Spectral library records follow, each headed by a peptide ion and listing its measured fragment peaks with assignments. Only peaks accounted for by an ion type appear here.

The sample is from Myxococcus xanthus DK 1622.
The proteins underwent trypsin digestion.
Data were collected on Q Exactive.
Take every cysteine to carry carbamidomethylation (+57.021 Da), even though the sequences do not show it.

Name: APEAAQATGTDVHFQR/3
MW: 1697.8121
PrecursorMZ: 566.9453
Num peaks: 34
120.081 19 Imm-F
141.102 82 a2
155.082 24 internal AT-H2O
159.076 17 internal TG
169.097 74 b2
173.092 23 internal AT
175.119 58 y1
183.077 22 internal EA-H2O
199.108 40 internal PE-CO
200.102 46 internal AQ
201.087 15 internal EA
209.139 9 internal VH-CO
227.103 76 internal PE
237.133 24 internal VH
271.141 30 internal AAQ
280.129 11 b3-H2O
294.156 44 y4 2+
298.140 100 b3
303.175 19 y2
343.691 26 y5 2+
369.177 41 b4
450.245 68 y3
480.238 10 y8 2+
497.238 8 internal PEAAQ
530.763 16 y9 2+
587.305 63 y4
621.305 24 b7-H2O
621.801 25 y11-NH3 2+
686.369 38 y5
801.402 28 y6
902.453 25 y7
959.475 69 y8
1060.515 62 y9
1131.555 41 y10
Match probability: 0.99